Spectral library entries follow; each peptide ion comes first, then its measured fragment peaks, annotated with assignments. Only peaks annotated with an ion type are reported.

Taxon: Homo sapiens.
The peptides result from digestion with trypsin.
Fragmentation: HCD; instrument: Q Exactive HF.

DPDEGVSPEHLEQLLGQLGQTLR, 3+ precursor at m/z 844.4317
(175.12 243) (y1)
(185.09 350) (a2)
(213.09 466) (b2)
(245.08 91) (DE internal)
(251.15 118) (HL internal)
(288.20 79) (y2)
(302.10 79) (DEG internal)
(310.10 165) (b3-H2O)
(328.11 489) (b3)
(342.13 146) (PDE internal)
(364.16 94) (PEH internal)
(389.25 90) (y3)
(399.15 84) (PDEG internal)
(457.16 162) (b4)
(514.18 187) (b5)
(574.33 505) (y5)
(585.25 109) (a6)
(613.25 153) (b6)
(687.42 294) (y6)
(815.48 155) (y7)
(855.47 83) (y8-NH3)
(872.50 999) (y8)
(985.58 468) (y9)
(1098.67 183) (y10)
(1226.72 172) (y11)
(1355.77 204) (y12)
(1468.85 122) (y13)
Estimated probability: 0.99

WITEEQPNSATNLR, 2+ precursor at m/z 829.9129
(159.09 209) (W immonium)
(175.12 150) (y1)
(203.10 65) (TE-CO internal)
(231.10 164) (TE internal)
(272.18 575) (a2)
(300.17 143) (b2)
(360.14 117) (TEE internal)
(401.22 62) (b3)
(503.30 58) (y4)
(574.33 60) (y5)
(661.36 84) (y6)
(855.44 100) (y8-NH3)
(872.46 999) (y8)
(983.50 85) (y9-NH3)
(1000.52 237) (y9)
(1129.57 181) (y10)
(1258.61 99) (y11)
(1359.65 318) (y12)
Estimated probability: 0.99

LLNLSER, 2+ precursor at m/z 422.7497
(158.09 130) (y1-NH3)
(175.12 582) (y1)
(199.18 489) (a2)
(227.18 121) (b2)
(391.19 154) (y3)
(504.28 193) (y4)
(601.30 230) (y5-NH3)
(618.32 999) (y5)
(731.41 245) (y6)
Estimated probability: 0.99

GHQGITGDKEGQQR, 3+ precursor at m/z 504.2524
(167.09 479) (a2)
(175.12 555) (y1)
(195.09 999) (b2)
(380.17 163) (b4)
(488.26 903) (y4)
(617.30 689) (y5)
(745.40 264) (y6)
(917.44 250) (y8)
(1018.49 198) (y9)
Estimated probability: 0.99